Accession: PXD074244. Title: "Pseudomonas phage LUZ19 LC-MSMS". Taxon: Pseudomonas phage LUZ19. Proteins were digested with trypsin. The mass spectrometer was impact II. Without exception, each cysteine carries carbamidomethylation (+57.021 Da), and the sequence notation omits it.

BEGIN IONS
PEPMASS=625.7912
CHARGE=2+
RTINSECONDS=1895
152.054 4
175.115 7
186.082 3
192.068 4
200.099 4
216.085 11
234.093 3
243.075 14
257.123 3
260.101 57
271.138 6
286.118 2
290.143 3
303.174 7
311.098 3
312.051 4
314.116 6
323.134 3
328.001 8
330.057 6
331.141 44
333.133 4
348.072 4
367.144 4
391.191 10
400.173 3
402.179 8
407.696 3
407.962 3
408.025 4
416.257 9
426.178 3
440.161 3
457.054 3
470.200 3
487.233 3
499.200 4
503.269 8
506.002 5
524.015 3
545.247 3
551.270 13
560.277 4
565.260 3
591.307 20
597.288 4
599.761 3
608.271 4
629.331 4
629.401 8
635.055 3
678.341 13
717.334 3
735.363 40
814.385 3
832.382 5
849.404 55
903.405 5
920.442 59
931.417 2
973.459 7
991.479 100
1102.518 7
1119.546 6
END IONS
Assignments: 290.143 y2, 391.191 y3, 591.307 y5, 678.341 y6, 735.363 y7, 849.404 y8, 920.442 y9, 991.479 y10, 1119.546 y11, 560.277 y11++, 260.101 b2, 331.141 b3, 402.179 b4, 832.382 y8-NH3, 903.405 y9-NH3, 973.459 y10-H2O, 487.233 y10-H2O++, 1102.518 y11-NH3, 551.270 y11-H2O++, 243.075 b2-NH3, 314.116 b3-NH3, 499.200 b5-NH3, 257.123 AAN internal, 271.138 QAA internal
Putative peptide: MQAANGSSLTDR (0.99)
Error: -3.4 ppm | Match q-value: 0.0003 | Protein: Internal virion protein (gp36, A9J7C3) | Position in protein: 385-396 | Protein's organism: Pseudomonas phage | Precursor neutral mass: 1249.568 Da | Order taken from the database: S8-L9, D11-R12